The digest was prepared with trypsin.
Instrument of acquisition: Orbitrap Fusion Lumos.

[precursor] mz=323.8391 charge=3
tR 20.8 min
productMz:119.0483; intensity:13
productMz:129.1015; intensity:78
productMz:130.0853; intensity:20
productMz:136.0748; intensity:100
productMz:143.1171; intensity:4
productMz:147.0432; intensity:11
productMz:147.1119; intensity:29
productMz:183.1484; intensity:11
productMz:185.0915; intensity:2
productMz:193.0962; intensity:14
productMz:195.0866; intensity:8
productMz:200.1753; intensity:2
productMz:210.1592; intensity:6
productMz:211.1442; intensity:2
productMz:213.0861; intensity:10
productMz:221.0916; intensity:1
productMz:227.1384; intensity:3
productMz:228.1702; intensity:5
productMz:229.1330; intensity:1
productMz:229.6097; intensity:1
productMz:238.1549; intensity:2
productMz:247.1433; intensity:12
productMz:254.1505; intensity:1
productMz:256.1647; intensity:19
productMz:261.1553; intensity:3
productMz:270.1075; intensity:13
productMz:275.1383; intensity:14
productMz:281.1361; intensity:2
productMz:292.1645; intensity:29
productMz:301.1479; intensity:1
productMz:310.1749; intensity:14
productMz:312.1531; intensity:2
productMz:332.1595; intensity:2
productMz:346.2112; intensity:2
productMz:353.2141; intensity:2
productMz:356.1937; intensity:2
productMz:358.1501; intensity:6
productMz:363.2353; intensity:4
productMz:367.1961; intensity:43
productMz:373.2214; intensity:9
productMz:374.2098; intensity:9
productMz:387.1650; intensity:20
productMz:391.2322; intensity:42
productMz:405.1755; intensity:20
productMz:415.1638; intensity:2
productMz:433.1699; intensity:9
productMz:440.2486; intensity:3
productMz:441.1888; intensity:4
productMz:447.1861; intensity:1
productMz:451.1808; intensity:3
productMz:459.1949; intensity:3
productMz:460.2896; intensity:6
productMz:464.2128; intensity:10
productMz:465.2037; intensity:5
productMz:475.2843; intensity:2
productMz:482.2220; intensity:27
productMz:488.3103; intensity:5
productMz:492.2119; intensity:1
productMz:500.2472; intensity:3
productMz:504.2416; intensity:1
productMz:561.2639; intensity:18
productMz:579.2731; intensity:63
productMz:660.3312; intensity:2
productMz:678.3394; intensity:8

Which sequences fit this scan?
YKVPDGYK [0.99]

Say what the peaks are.
136.07,imm. Y
129.10,y1-H2O
579.27,y5
367.20,y3
391.23,b3
292.16,b2
147.11,y1
482.22,y4
130.09,y1-NH3
561.26,y5-H2O
193.10,internal GY-CO
275.14,b2-NH3
310.17,y2
270.11,internal PDG
213.09,internal PD
464.21,y4-H2O
433.17,internal PDGY
373.22,b3-H2O
374.21,b3-NH3
678.34,y6
228.17,internal KV
363.24,a3
440.25,internal KVPD
660.33,b6
200.18,internal KV-CO
281.14,y5-H2O 2+
185.09,internal PD-CO
312.15,internal VPD
221.09,internal GY

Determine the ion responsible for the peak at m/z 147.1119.
m/z 147.1119 is labelled y1, which refers to the last residue (K), charge 1+.

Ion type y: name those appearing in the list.
y1, y2, y3, y4, y5 and y6.

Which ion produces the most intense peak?
The ion imm. Y gives the peak at m/z 136.0748; it corresponds to the immonium ion of tyrosine.

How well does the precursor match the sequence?
The expected m/z is 323.8395, making the error -1.3 ppm.